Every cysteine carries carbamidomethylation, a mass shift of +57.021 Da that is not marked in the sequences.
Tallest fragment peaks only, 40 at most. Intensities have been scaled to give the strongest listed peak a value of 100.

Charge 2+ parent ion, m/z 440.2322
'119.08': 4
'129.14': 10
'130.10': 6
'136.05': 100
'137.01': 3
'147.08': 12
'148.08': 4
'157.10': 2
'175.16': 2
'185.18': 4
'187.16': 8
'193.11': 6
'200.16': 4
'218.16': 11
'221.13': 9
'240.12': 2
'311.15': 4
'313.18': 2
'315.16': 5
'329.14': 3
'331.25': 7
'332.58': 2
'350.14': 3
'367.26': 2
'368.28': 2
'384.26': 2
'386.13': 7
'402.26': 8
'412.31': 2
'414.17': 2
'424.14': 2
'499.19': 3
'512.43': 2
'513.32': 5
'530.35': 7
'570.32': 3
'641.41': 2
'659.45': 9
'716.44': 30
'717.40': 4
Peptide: YGEQALAK
Certainty: near certain
Alternatives: none close
Error: +0.1 ppm
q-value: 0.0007
Precursor neutral mass: 878.450 Da
Fragment matches: 129.14 is y1-H2O | 147.08 is y1 | 193.11 is a2 | 200.16 is y2-H2O | 218.16 is y2 | 221.13 is b2 | 313.18 is y3-H2O | 331.25 is y3 | 350.14 is b3 | 384.26 is y4-H2O | 402.26 is y4 | 513.32 is y5-NH3 | 530.35 is y5 | 641.41 is y6-H2O | 659.45 is y6 | 716.44 is y7 | 717.40 is y7 isotope

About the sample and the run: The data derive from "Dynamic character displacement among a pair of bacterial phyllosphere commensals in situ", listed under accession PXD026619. Organisms in this study: Rhizobium sp. Leaf68 and Sphingomonas sp. Leaf257. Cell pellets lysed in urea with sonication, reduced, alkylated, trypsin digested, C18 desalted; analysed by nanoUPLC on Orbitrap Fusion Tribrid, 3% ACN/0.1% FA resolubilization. The digesting enzyme was trypsin. Instrument and fragmentation method: Orbitrap Fusion, HCD. Fragments were measured at unit resolution, so match them within 0.5 m/z.